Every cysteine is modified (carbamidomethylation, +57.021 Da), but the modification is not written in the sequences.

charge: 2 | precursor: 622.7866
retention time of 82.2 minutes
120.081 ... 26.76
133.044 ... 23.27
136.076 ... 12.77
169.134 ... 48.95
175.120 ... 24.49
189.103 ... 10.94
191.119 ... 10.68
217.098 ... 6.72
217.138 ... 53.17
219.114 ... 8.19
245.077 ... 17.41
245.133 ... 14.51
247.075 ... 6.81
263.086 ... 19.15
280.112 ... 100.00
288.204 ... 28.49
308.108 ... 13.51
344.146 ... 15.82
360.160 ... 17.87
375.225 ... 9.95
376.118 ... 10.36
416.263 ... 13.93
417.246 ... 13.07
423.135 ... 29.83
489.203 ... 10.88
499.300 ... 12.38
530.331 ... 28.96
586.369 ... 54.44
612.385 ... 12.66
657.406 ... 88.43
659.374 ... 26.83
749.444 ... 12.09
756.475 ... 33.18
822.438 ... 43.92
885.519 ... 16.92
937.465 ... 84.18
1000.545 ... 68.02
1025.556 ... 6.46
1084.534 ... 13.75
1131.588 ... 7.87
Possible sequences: {"CFDYEIEIR": 0.99}
Modifications: only the fixed ones; Molecular formula: C55H81N13O18S; Matched intensity: 44%; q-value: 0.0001; Protein: Interleukin-13 receptor subunit alpha-2 (IL13RA2, Q14627); Position in protein: 269-277; Species: Homo sapiens; Neutral mass: 1243.559 Da; Order not fixed by the main ion series: none
Ion assignments:
120.081 ... 26.76 <imm F>
133.044 ... 23.27 <a1>
136.076 ... 12.77 <imm Y>
169.134 ... 48.95 <unassigned>
175.120 ... 24.49 <y1>
189.103 ... 10.94 <unassigned>
191.119 ... 10.68 <unassigned>
217.098 ... 6.72 <unassigned>
217.138 ... 53.17 <unassigned>
219.114 ... 8.19 <unassigned>
245.077 ... 17.41 <unassigned>
245.133 ... 14.51 <unassigned>
247.075 ... 6.81 <unassigned>
263.086 ... 19.15 <unassigned>
280.112 ... 100.00 <a2>
288.204 ... 28.49 <y2>
308.108 ... 13.51 <b2>
344.146 ... 15.82 <unassigned>
360.160 ... 17.87 <unassigned>
375.225 ... 9.95 <unassigned>
376.118 ... 10.36 <unassigned>
416.263 ... 13.93 <unassigned>
417.246 ... 13.07 <y3>
423.135 ... 29.83 <b3>
489.203 ... 10.88 <unassigned>
499.300 ... 12.38 <unassigned>
530.331 ... 28.96 <y4>
586.369 ... 54.44 <unassigned>
612.385 ... 12.66 <unassigned>
657.406 ... 88.43 <unassigned>
659.374 ... 26.83 <y5>
749.444 ... 12.09 <unassigned>
756.475 ... 33.18 <unassigned>
822.438 ... 43.92 <y6>
885.519 ... 16.92 <unassigned>
937.465 ... 84.18 <y7>
1000.545 ... 68.02 <unassigned>
1025.556 ... 6.46 <unassigned>
1084.534 ... 13.75 <y8>
1131.588 ... 7.87 <unassigned>

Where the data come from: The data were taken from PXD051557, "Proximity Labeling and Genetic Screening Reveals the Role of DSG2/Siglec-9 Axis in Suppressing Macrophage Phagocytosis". The sample was prepared from Homo sapiens. Experimental condition: strain: A375 melanoma cell line; material: cells; extract: streptavidin enrichment of biotinylated proteins. Proteolysis was carried out with trypsin. Instrument: Q Exactive; fragmentation: HCD.